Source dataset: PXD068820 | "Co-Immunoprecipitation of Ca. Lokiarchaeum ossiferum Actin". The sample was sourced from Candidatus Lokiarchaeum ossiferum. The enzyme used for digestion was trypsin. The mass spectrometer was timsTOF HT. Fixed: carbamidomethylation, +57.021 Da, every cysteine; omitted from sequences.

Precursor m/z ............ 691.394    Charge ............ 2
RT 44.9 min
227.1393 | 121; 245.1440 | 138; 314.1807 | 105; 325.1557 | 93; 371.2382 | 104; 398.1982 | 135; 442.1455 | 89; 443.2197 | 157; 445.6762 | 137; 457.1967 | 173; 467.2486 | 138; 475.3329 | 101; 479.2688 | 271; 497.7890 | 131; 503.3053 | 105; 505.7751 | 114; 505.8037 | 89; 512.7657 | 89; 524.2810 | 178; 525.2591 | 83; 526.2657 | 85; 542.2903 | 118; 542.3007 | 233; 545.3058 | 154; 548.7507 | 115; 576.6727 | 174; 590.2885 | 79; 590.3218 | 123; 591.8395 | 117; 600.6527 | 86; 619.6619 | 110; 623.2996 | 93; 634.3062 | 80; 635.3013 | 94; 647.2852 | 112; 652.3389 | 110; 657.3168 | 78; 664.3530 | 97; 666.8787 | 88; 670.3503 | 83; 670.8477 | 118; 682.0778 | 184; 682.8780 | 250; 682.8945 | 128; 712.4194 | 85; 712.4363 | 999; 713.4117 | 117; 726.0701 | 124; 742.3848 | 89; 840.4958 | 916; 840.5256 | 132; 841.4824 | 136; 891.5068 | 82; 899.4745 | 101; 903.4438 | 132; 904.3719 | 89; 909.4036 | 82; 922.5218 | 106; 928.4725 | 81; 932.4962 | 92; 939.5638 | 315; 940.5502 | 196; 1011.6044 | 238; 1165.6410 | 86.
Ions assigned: y6 712.4363; y7 840.4958; y8 939.5638; y9^2 505.8037; b5 443.2197; b6 542.2903; b7 670.3503; b6-18 524.2810; b7-18 652.3389; parent-17^2 682.8780
Peptide matches: {"SLGNAVQPIDVIR": "fairly high, 90%"}
Modified residues: none
Elemental formula: C60H104N18O19
Monoisotopic mass: 1380.7725 Da
Explained intensity: 33%
Bonds covered: 4 of 12
Organism: Candidatus Lokiarchaeum